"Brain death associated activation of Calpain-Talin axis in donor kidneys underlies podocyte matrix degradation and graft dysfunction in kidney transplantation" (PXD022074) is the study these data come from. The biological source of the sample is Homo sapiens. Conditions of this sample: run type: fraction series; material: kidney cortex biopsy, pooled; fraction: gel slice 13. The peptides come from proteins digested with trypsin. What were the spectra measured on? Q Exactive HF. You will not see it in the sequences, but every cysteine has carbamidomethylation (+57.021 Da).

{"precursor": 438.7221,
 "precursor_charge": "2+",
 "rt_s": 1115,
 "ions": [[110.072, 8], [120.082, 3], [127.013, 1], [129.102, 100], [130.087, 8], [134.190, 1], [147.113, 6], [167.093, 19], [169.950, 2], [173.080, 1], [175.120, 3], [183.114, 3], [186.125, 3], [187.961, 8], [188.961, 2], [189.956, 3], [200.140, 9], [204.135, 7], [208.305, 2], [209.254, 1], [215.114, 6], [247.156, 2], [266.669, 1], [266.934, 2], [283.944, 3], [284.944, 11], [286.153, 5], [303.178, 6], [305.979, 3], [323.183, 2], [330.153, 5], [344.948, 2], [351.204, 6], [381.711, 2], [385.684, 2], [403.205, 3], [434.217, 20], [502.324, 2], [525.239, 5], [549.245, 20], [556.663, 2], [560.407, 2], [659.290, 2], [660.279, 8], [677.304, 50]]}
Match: KAGAMDQR [95%]
Mods: none
Formula: C34H61N13O12S
Calculated mass: 875.4283 Da
Precursor mass error: +1.5 ppm
Share of listed intensity explained: 31%
Protein's organism: Homo sapiens
Assigned peaks:
ion	m/z
y1	175.120
b2-NH3	183.114
b2	200.140
y2-NH3	286.153
y2	303.178
y6-H2O 2+	330.153
y4	549.245
y6-H2O	659.290
y6-NH3	660.279
y6	677.304